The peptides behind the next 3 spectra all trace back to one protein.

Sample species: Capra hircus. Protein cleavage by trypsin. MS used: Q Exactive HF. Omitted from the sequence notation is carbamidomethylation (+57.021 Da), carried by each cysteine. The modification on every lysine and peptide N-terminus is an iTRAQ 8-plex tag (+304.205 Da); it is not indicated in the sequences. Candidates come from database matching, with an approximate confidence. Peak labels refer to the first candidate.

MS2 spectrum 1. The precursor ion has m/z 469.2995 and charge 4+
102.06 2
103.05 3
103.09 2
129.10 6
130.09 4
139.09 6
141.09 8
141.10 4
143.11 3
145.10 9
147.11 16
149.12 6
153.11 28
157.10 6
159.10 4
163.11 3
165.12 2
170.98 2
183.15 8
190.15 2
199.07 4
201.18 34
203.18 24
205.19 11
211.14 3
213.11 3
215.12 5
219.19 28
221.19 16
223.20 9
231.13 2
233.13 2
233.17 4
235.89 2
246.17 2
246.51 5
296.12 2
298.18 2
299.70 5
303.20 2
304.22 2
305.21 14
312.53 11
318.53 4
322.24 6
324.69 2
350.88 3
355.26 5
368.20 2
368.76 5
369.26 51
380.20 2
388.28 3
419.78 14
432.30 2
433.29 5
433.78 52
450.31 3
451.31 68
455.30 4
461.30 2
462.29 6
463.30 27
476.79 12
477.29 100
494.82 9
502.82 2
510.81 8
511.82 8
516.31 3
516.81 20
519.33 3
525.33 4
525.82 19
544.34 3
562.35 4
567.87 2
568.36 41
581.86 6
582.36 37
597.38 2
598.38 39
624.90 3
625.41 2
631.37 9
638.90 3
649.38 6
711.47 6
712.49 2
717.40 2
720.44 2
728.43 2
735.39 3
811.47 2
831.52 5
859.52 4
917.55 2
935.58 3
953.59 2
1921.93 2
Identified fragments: 451.31 (y1 +K) | 598.38 (y2 +F) | 299.70 (y2²⁺) | 711.47 (y3 +L) | 461.30 (y5²⁺ +PL) | 369.26 (b1²⁺ +K) | 433.78 (b2²⁺ +E) | 953.59 (b3 +S) | 477.29 (b3²⁺) | 525.82 (b4²⁺ +P) | 582.36 (b5²⁺ +L) | 638.90 (b6²⁺ +L) | 935.58 (b3-H2O) | 516.81 (b4-H2O²⁺) | 211.14 (int PL) | 102.06 (immonium E) | 305.21 (tag ion)
Assignment: KESPLLFK (99%)

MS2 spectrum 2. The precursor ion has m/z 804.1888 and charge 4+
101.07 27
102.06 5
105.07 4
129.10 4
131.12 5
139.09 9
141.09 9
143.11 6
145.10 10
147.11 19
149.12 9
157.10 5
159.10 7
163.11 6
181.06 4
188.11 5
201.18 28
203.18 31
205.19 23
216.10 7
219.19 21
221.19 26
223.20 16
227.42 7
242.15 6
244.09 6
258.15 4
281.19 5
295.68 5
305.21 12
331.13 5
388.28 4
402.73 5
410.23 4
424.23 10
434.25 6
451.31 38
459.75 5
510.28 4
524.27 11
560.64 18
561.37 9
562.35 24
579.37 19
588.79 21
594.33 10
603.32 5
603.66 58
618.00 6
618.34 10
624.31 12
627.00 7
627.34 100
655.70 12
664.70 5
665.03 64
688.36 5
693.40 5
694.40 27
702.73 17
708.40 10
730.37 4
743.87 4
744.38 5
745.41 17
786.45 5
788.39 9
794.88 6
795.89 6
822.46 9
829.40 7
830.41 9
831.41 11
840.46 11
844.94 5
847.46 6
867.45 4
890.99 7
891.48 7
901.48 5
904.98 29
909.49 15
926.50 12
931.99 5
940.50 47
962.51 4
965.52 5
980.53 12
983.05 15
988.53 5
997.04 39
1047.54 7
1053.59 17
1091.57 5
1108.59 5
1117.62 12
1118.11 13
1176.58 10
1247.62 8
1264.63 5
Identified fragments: 451.31 (y1 +K) | 579.37 (y2 +Q) | 694.40 (y3 +D) | 822.46 (y4 +Q) | 909.49 (y5 +S) | 980.53 (y6 +A) | 1108.59 (y7 +Q) | 434.25 (b1 +E) | 295.68 (b2²⁺ +R) | 847.46 (b4 +QE) | 424.23 (b4²⁺) | 459.75 (b5²⁺ +A) | 1047.54 (b6 +E) | 524.27 (b6²⁺) | 1176.58 (b7 +E) | 588.79 (b7²⁺) | 1247.62 (b8 +A) | 624.31 (b8²⁺) | 840.46 (b9²⁺ +K) | 560.64 (b9³⁺) | 904.98 (b10²⁺ +E) | 603.66 (b10³⁺) | 940.50 (b11²⁺ +A) | 627.34 (b11³⁺) | 997.04 (b12²⁺ +L) | 665.03 (b12³⁺) | 1053.59 (b13²⁺ +L) | 702.73 (b13³⁺) | 745.41 (b14³⁺ +Q) | 561.37 (y2-H2O) | 562.35 (y2-NH3) | 402.73 (y4-H2O²⁺) | 891.48 (y5-H2O) | 962.51 (y6-H2O) | 1091.57 (y7-NH3) | 931.99 (b11-NH3²⁺) | 988.53 (b12-NH3²⁺) | 216.10 (int SQ) | 242.15 (int LQ) | 244.09 (int QD) | 331.13 (int SQD) | 101.07 (immonium Q) | 102.06 (immonium E)
Assignment: ERQEAEEAKEALLQASQDQK (99%)

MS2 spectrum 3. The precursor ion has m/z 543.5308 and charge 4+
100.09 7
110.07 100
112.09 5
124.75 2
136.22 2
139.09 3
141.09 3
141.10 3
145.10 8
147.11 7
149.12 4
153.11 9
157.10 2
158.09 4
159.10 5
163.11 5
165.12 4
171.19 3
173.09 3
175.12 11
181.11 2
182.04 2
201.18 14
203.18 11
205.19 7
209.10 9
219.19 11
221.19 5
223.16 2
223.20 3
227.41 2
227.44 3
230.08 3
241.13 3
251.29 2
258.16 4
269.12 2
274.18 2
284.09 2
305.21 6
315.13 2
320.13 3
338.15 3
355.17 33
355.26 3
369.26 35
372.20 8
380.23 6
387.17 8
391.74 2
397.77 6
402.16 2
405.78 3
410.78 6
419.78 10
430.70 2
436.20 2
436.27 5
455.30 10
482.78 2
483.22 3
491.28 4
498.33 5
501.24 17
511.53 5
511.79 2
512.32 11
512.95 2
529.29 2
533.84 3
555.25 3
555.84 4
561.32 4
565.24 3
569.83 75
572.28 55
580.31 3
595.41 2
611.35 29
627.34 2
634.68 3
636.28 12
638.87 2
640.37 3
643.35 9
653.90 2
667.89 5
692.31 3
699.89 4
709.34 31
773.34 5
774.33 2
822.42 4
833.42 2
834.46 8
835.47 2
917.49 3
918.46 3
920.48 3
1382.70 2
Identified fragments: 175.12 (y1 +R) | 436.20 (y3 +NM(ox)) | 565.24 (y4 +E) | 636.28 (y5 +A) | 773.34 (y6 +H) | 387.17 (y6²⁺) | 369.26 (b1²⁺ +K) | 419.78 (b2²⁺ +T) | 455.30 (b3²⁺ +A) | 512.32 (b4²⁺ +N) | 569.83 (b5²⁺ +D) | 643.35 (b6²⁺ +M(ox)) | 699.89 (b7²⁺ +I) | 158.09 (y1-NH3) | 258.16 (y2-CH4SO) | 372.20 (y3-CH4SO) | 501.24 (y4-CH4SO) | 572.28 (y5-CH4SO) | 709.34 (y6-CH4SO) | 355.17 (y6-CH4SO²⁺) | 822.42 (y7-CH4SO) | 410.78 (b2-H2O²⁺) | 561.32 (b5-NH3²⁺) | 315.13 (int AEN) | 402.16 (int TAND) | 110.07 (immonium H) | 112.09 (immonium R-NH3) | 305.21 (tag ion)
Assignment: KTANDM(ox)IHAENM(ox)R (99%)

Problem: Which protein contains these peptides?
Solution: Moesin (MSN, A0A452EEE2).

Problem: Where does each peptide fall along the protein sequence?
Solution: KESPLLFK (161-168), ERQEAEEAKEALLQASQDQK (481-500), KTANDMIHAENMR (627-639).

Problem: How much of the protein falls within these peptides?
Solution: 6% of the sequence (41 out of 666 residues).